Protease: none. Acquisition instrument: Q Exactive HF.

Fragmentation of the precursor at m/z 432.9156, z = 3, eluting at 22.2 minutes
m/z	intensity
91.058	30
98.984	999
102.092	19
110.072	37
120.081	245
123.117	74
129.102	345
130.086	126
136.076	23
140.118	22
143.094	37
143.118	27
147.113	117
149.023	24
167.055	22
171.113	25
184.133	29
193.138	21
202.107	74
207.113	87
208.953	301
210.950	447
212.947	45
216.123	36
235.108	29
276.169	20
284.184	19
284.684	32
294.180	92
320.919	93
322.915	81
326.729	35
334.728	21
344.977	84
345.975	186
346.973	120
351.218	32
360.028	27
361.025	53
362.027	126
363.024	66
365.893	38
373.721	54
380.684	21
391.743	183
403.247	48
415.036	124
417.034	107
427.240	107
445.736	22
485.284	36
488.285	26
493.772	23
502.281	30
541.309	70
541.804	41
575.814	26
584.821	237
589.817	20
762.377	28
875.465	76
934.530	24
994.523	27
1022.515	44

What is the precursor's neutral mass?
Take the m/z, subtract 1.00728, multiply what remains by 3, and you get 1295.725 Da.

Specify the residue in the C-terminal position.
Lysine, symbol K.

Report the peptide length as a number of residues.
Peptide length = 10 residues.

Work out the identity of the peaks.
y1 +K at 147.113; y2 +F at 294.180; y6 2+ at 403.247; y7 +E at 934.530; y8 2+ +F at 541.309; y9 2+ +S at 584.821; b7 2+ at 445.736; b8 2+ +I at 502.281; b9 2+ +F at 575.814; y1-H2O at 129.102; y1-NH3 at 130.086; y2-H2O at 276.169; b6-NH3 2+ at 380.684; b8-NH3 2+ at 493.772; prec-NH3 3+ at 427.240; Imm-F at 120.081

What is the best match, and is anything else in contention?
- KSFEERLIFK: 99%

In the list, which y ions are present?
y1, y2, y6, y7, y8 and y9.

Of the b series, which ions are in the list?
b7, b8 and b9.

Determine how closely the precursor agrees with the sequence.
Theoretical m/z = 432.9152, thus error = +0.9 ppm.

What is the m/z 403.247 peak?
The identity of the m/z 403.247 peak is y6 2+: the last 6 residues (ERLIFK), charge 2+.